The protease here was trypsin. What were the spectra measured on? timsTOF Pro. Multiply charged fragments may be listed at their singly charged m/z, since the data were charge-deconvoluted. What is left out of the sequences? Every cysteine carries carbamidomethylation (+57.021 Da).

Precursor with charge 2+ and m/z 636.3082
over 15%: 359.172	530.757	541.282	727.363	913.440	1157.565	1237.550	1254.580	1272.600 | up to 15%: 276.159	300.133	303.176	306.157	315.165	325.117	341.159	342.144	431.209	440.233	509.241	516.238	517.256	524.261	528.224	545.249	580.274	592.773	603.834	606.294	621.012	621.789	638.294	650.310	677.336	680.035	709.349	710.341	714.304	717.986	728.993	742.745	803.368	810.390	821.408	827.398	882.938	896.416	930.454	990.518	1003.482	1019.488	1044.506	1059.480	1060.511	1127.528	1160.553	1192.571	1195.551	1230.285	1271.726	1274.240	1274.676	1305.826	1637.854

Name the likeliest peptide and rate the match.
NPFWWTHQR (prob. 0.99)

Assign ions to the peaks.
y6 (913.44), y5 (727.36), y8 (1157.57), y4 (541.28), b3 (359.17), y7++ (530.76), y7 (1060.51), b3-H2O (341.16), b3-NH3 (342.14), y6-NH3 (896.42), b4-NH3 (528.22), y3 (440.23), y2 (303.18), b4 (545.25), internal-PFW (431.21), a4 (517.26), y5-NH3 (710.34), y4-NH3 (524.26), b5-NH3 (714.30), y5-H2O (709.35)